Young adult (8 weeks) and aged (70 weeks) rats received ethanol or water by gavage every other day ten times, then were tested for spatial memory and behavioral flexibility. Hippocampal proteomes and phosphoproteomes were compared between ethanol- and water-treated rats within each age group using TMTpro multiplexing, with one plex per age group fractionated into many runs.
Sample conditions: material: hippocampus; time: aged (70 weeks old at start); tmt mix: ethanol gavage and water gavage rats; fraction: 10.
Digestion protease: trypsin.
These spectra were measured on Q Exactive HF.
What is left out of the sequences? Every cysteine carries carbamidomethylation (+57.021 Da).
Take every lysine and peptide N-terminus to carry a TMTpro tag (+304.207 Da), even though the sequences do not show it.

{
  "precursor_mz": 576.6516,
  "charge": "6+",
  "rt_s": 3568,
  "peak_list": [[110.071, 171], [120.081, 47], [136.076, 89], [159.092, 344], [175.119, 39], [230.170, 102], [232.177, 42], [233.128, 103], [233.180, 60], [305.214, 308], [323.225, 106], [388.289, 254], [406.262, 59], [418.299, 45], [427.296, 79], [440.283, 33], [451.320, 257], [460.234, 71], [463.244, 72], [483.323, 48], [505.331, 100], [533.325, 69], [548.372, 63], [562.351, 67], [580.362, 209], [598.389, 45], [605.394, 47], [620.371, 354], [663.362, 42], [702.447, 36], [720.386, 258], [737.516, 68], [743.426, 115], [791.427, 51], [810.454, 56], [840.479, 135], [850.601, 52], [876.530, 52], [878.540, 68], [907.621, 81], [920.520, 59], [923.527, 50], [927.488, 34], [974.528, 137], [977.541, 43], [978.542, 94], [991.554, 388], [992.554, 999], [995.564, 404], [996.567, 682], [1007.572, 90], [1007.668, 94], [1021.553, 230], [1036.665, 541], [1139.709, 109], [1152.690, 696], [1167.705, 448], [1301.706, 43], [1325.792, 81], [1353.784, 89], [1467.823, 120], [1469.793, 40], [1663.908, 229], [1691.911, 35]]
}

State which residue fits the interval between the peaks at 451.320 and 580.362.
For a gap of 129.042, the match is glutamate (E), with residue mass 129.043.

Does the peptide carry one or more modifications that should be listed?
No, nothing to report.

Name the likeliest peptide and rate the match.
KLGEMWNNTAADDKQPYEK, 99%

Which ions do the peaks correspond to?
immonium Y: 136.076
immonium W: 159.092
tag ion: 305.214
y1: 451.320
y2-H2O: 562.351
y2: 580.362
y12^3: 663.362
b1: 737.516
y3: 743.426
int. DDKQ: 791.427
y4: 840.479
b2: 850.601
b3: 907.621
b4: 1036.665
a5: 1139.709
b5: 1167.705
a6: 1325.792
b6: 1353.784
b7: 1467.823

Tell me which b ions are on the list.
b1, b2, b3, b4, b5, b6 and b7.